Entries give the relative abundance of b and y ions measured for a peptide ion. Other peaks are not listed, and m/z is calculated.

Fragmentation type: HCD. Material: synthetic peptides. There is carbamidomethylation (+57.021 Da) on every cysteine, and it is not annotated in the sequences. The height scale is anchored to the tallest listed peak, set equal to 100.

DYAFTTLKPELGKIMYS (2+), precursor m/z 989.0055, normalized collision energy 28
-----
mz 269.113; intensity 17; id y2
mz 279.098; intensity 49; id b2
mz 350.135; intensity 100; id b3
mz 400.154; intensity 10; id y3
mz 497.203; intensity 24; id b4
mz 513.238; intensity 6; id y4
mz 598.251; intensity 21; id b5
mz 641.333; intensity 5; id y5
mz 690.384; intensity 2; id y12++
mz 698.354; intensity 14; id y6
mz 699.298; intensity 16; id b6
mz 732.890; intensity 8; id b13++
mz 740.908; intensity 10; id y13++
mz 789.432; intensity 79; id b14++
mz 811.438; intensity 7; id y7
mz 812.383; intensity 18; id b7
mz 814.442; intensity 16; id y14++
mz 849.960; intensity 13; id y15++
mz 854.953; intensity 44; id b15++
mz 931.492; intensity 15; id y16++
mz 936.484; intensity 25; id b16++
mz 940.477; intensity 6; id b8
mz 940.481; intensity 6; id y8
mz 1037.530; intensity 62; id b9
mz 1037.534; intensity 62; id y9
mz 1165.629; intensity 24; id y10
mz 1278.713; intensity 8; id y11
mz 1279.657; intensity 11; id b11
mz 1336.678; intensity 6; id b12
mz 1379.760; intensity 8; id y12
mz 1464.773; intensity 6; id b13
mz 1480.808; intensity 5; id y13
-----

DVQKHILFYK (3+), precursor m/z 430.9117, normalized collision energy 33
-----
mz 147.113; intensity 100; id y1
mz 215.103; intensity 21; id b2
mz 304.661; intensity 9; id b5++
mz 310.176; intensity 64; id y2
mz 361.203; intensity 10; id b6++
mz 410.739; intensity 24; id y6++
mz 457.245; intensity 56; id y3
mz 471.256; intensity 10; id b4
mz 538.816; intensity 12; id y8++
mz 570.329; intensity 49; id y4
mz 572.811; intensity 10; id b9++
mz 608.315; intensity 15; id b5
mz 683.413; intensity 29; id y5
mz 721.399; intensity 21; id b6
mz 820.472; intensity 30; id y6
-----

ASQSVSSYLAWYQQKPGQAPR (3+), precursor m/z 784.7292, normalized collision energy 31
-----
mz 159.076; intensity 10; id b2
mz 175.119; intensity 3; id y1
mz 272.172; intensity 12; id y2
mz 287.135; intensity 7; id b3
mz 313.174; intensity 1; id y6++
mz 343.209; intensity 9; id y3
mz 374.167; intensity 18; id b4
mz 377.222; intensity 3; id y7++
mz 441.251; intensity 1; id y8++
mz 471.267; intensity 1; id y4
mz 473.235; intensity 4; id b5
mz 505.281; intensity 3; id y9++
mz 528.289; intensity 5; id y5
mz 560.267; intensity 1; id b6
mz 586.812; intensity 16; id y10++
mz 625.342; intensity 100; id y6
mz 679.852; intensity 26; id y11++
mz 715.370; intensity 31; id y12++
mz 753.437; intensity 20; id y7
mz 771.912; intensity 22; id y13++
mz 853.444; intensity 19; id y14++
mz 881.495; intensity 17; id y8
mz 896.960; intensity 22; id y15++
mz 923.447; intensity 1; id b9
mz 940.476; intensity 84; id y16++
mz 941.460; intensity 25; id b17++
mz 990.010; intensity 20; id y17++
mz 1005.489; intensity 1; id b18++
mz 1009.554; intensity 20; id y9
mz 1033.526; intensity 35; id y18++
mz 1089.534; intensity 4; id b20++
mz 1097.556; intensity 3; id y19++
mz 1172.617; intensity 26; id y10
mz 1358.696; intensity 17; id y11
mz 1429.734; intensity 13; id y12
mz 1542.818; intensity 2; id y13
-----

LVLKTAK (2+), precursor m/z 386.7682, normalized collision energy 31
-----
mz 147.113; intensity 68; id y1
mz 213.160; intensity 29; id b2
mz 218.150; intensity 12; id y2
mz 280.692; intensity 3; id y5++
mz 319.198; intensity 37; id y3
mz 330.226; intensity 9; id y6++
mz 447.293; intensity 21; id y4
mz 560.377; intensity 100; id y5
mz 659.445; intensity 33; id y6
-----

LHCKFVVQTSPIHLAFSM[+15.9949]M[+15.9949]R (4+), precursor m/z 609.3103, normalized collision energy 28
-----
mz 175.119; intensity 32; id y1
mz 251.150; intensity 100; id b2
mz 343.676; intensity 6; id b5++
mz 393.210; intensity 21; id b6++
mz 411.181; intensity 9; id b3
mz 442.744; intensity 20; id b7++
mz 506.773; intensity 7; id b8++
mz 512.739; intensity 20; id y8++
mz 516.610; intensity 63; id b13+++
mz 554.305; intensity 20; id b14+++
mz 556.222; intensity 20; id y4
mz 577.984; intensity 8; id b15+++
mz 600.813; intensity 62; id b10++
mz 617.807; intensity 33; id y10++
mz 649.340; intensity 28; id b11++
mz 661.323; intensity 23; id y11++
mz 703.290; intensity 24; id y5
mz 705.882; intensity 41; id b12++
mz 711.847; intensity 69; id y12++
mz 728.697; intensity 40; id y18+++
mz 775.876; intensity 39; id y13++
mz 785.413; intensity 35; id b6
mz 825.411; intensity 19; id y14++
mz 866.472; intensity 19; id b15++
mz 884.481; intensity 19; id b7
mz 887.411; intensity 36; id y7
mz 1024.470; intensity 8; id y8
-----

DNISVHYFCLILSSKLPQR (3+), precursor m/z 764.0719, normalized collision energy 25
-----
mz 175.119; intensity 19; id y1
mz 230.077; intensity 53; id b2
mz 343.161; intensity 27; id b3
mz 364.724; intensity 7; id y6++
mz 400.230; intensity 48; id y3
mz 408.240; intensity 23; id y7++
mz 430.193; intensity 16; id b4
mz 464.782; intensity 30; id y8++
mz 513.314; intensity 45; id y4
mz 568.745; intensity 18; id b9++
mz 625.287; intensity 32; id b10++
mz 641.409; intensity 18; id y5
mz 666.321; intensity 17; id b6
mz 681.829; intensity 24; id b11++
mz 728.441; intensity 22; id y6
mz 731.416; intensity 20; id y12++
mz 738.371; intensity 20; id b12++
mz 781.887; intensity 10; id b13++
mz 812.948; intensity 36; id y13++
mz 815.473; intensity 62; id y7
mz 825.403; intensity 9; id b14++
mz 829.384; intensity 13; id b7
mz 881.477; intensity 100; id y14++
mz 928.557; intensity 49; id y8
mz 931.011; intensity 21; id y15++
mz 974.527; intensity 63; id y16++
mz 1031.069; intensity 15; id y17++
mz 1136.483; intensity 13; id b9
mz 1249.567; intensity 25; id b10
mz 1362.651; intensity 18; id b11
-----

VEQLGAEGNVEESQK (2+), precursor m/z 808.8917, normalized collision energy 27
-----
mz 147.113; intensity 4; id y1
mz 229.118; intensity 20; id b2
mz 275.171; intensity 3; id y2
mz 357.177; intensity 77; id b3
mz 362.203; intensity 15; id y3
mz 470.261; intensity 19; id b4
mz 491.246; intensity 12; id y4
mz 527.282; intensity 7; id b5
mz 545.754; intensity 1; id y10++
mz 574.265; intensity 1; id y11++
mz 598.320; intensity 10; id b6
mz 620.289; intensity 17; id y5
mz 630.807; intensity 5; id y12++
mz 694.836; intensity 22; id y13++
mz 719.357; intensity 8; id y6
mz 727.362; intensity 8; id b7
mz 759.358; intensity 4; id y14++
mz 784.384; intensity 2; id b8
mz 833.400; intensity 7; id y7
mz 890.421; intensity 48; id y8
mz 898.427; intensity 2; id b9
mz 997.495; intensity 4; id b10
mz 1019.464; intensity 40; id y9
mz 1090.501; intensity 26; id y10
mz 1126.537; intensity 2; id b11
mz 1147.523; intensity 100; id y11
mz 1255.580; intensity 2; id b12
mz 1260.607; intensity 34; id y12
mz 1342.612; intensity 1; id b13
mz 1388.665; intensity 4; id y13
mz 1470.671; intensity 1; id b14
mz 1517.708; intensity 1; id y14
-----

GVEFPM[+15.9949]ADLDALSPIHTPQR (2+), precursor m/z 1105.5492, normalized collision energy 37
-----
mz 157.097; intensity 100; id b2
mz 175.119; intensity 22; id y1
mz 286.140; intensity 60; id b3
mz 303.178; intensity 4; id y2
mz 400.230; intensity 87; id y3
mz 433.208; intensity 3; id b4
mz 501.278; intensity 49; id y4
mz 638.337; intensity 40; id y5
mz 674.373; intensity 3; id y12++
mz 751.421; intensity 7; id y6
mz 848.474; intensity 100; id y7
mz 889.449; intensity 7; id y16++
mz 935.506; intensity 80; id y8
mz 1048.590; intensity 38; id y9
mz 1119.627; intensity 85; id y10
mz 1234.654; intensity 42; id y11
mz 1347.738; intensity 32; id y12
mz 1462.765; intensity 26; id y13
mz 1533.802; intensity 22; id y14
mz 1777.890; intensity 4; id y16
-----

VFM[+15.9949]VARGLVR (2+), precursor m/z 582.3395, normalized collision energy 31
-----
mz 175.119; intensity 100; id y1
mz 247.144; intensity 22; id b2
mz 394.180; intensity 10; id b3
mz 444.293; intensity 7; id y4
mz 564.285; intensity 11; id b5
mz 989.560; intensity 29; id b9
-----

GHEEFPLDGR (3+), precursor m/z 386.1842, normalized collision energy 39
-----
mz 175.119; intensity 33; id y1
mz 195.088; intensity 74; id b2
mz 232.140; intensity 100; id y2
mz 324.130; intensity 52; id b3
mz 347.167; intensity 48; id y3
mz 453.173; intensity 39; id b4
mz 460.251; intensity 29; id y4
mz 557.304; intensity 13; id y5
mz 600.241; intensity 13; id b5
-----

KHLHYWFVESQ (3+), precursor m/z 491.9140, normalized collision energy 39
-----
mz 147.076; intensity 100; id y1
mz 234.108; intensity 29; id y2
mz 266.161; intensity 6; id b2
mz 340.187; intensity 5; id b5++
mz 379.245; intensity 4; id b3
mz 433.227; intensity 27; id b6++
mz 506.761; intensity 29; id b7++
mz 516.304; intensity 9; id b4
mz 556.295; intensity 6; id b8++
mz 679.367; intensity 11; id b5
mz 865.447; intensity 10; id b6
mz 1012.515; intensity 11; id b7
-----

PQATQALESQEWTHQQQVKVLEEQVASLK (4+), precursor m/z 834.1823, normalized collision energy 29
-----
mz 147.113; intensity 19; id y1
mz 226.119; intensity 100; id b2
mz 260.197; intensity 11; id y2
mz 297.156; intensity 45; id b3
mz 347.229; intensity 18; id y3
mz 398.203; intensity 16; id b4
mz 418.266; intensity 15; id y4
mz 517.334; intensity 7; id y5
mz 526.262; intensity 17; id b5
mz 597.299; intensity 30; id b6
mz 622.014; intensity 11; id y16+++
mz 622.366; intensity 25; id y11++
mz 645.393; intensity 10; id y6
mz 655.697; intensity 6; id y17+++
mz 710.383; intensity 25; id b7
mz 717.723; intensity 11; id y18+++
mz 773.389; intensity 26; id b20+++
mz 774.436; intensity 19; id y7
mz 804.376; intensity 8; id b14++
mz 811.084; intensity 6; id b21+++
mz 832.434; intensity 18; id y21+++
mz 839.426; intensity 25; id b8
mz 863.989; intensity 8; id y15++
mz 868.405; intensity 6; id b15++
mz 875.449; intensity 14; id y22+++
mz 903.478; intensity 38; id y8
mz 913.143; intensity 19; id y23+++
mz 926.458; intensity 7; id b9
mz 932.518; intensity 29; id y16++
mz 936.822; intensity 17; id y24+++
mz 979.509; intensity 15; id y25+++
mz 983.042; intensity 23; id y17++
mz 996.464; intensity 20; id b17++
mz 1013.191; intensity 22; id y26+++
mz 1016.562; intensity 50; id y9
mz 1025.511; intensity 8; id b27+++
mz 1036.870; intensity 54; id y27+++
mz 1045.998; intensity 24; id b18++
mz 1054.516; intensity 12; id b10
mz 1076.081; intensity 28; id y18++
mz 1079.556; intensity 10; id y28+++
mz 1115.631; intensity 33; id y10
mz 1140.603; intensity 21; id y19++
mz 1183.559; intensity 8; id b11
mz 1204.632; intensity 10; id y20++
mz 1243.726; intensity 14; id y11
mz 1248.148; intensity 23; id y21++
mz 1312.669; intensity 11; id y22++
mz 1369.211; intensity 6; id y23++
mz 1404.730; intensity 9; id y24++
-----